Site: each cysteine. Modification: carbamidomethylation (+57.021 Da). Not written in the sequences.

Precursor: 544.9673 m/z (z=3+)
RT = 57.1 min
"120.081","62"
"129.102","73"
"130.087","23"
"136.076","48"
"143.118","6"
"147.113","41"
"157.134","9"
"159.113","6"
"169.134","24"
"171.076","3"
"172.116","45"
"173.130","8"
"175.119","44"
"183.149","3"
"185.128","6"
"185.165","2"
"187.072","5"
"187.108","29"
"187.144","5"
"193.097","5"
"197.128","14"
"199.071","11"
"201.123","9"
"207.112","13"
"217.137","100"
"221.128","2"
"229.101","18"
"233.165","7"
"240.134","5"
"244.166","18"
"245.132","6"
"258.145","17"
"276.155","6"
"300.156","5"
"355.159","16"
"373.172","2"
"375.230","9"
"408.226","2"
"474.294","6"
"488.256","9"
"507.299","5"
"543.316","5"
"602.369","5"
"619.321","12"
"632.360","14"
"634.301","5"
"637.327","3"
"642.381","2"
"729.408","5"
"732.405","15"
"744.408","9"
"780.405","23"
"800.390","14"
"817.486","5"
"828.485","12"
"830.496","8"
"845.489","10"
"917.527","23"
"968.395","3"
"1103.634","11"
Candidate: MIADVSVSDKIVVEK (0.99)
Chemical formula: C71H125N17O24S
Monoisotopic mass: 1631.8804 Da
Intensity explained: 36%
Observed mass: 1631.880 Da
Residues the ladder does not order: M1-I2, A3-V5, S6-V7, D9-I11
Ions assigned: 129.102 y1-18; 130.087 y1-17; 147.113 y1; 217.137 a2; 245.132 b2; 258.145 y2-18; 276.155 y2; 300.156 int(IAD); 373.172 int(ADVS); 474.294 y4; 543.316 y10-18(2+); 830.496 y7; 917.527 y8; 1103.634 y10

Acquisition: Organism of origin: Arabidopsis thaliana. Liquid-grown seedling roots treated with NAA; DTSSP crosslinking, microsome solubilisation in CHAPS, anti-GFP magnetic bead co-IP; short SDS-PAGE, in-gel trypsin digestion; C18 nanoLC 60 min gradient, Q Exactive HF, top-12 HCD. Conditions of this sample: strain: Col-0; material: roots; treatment: naphthyl acetic acid; dose: 5 µM; time: 3 days after treatment (17 days growth); medium: 0.3x Murashige and Skoog, 1% sucrose, liquid; extract: anti-GFP co-immunoprecipitation of crosslinked microsomes. Digested with trypsin.